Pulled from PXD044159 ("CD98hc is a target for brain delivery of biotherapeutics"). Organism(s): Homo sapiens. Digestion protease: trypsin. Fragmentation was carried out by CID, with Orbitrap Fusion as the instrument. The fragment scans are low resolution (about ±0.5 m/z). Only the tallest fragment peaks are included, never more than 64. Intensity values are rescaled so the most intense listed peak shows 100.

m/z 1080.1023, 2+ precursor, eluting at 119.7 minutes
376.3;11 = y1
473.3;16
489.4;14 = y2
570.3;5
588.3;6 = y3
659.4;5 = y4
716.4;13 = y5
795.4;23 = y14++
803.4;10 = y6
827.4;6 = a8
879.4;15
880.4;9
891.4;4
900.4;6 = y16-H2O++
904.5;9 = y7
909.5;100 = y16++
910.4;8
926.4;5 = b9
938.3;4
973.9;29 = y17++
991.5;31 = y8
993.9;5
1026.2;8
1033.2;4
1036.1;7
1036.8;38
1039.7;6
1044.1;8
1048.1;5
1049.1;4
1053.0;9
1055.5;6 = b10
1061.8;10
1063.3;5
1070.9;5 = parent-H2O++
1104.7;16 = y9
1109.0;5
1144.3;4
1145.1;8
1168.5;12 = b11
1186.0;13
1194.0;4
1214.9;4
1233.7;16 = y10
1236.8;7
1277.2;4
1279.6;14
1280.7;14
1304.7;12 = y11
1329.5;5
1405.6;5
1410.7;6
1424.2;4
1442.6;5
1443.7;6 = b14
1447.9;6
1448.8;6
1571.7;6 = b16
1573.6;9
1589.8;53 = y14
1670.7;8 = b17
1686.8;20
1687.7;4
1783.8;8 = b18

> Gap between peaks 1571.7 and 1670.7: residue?
The difference is 99.0, which corresponds to valine (V), residue mass 99.1.

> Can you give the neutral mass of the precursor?
Taking the proton mass 1.00728 off the m/z and then multiplying by 2 gives 2158.190 Da.

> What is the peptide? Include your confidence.
VLEPMPSTAEISTSGAVLK[+229.1629], probability 90%

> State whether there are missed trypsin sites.
No, none.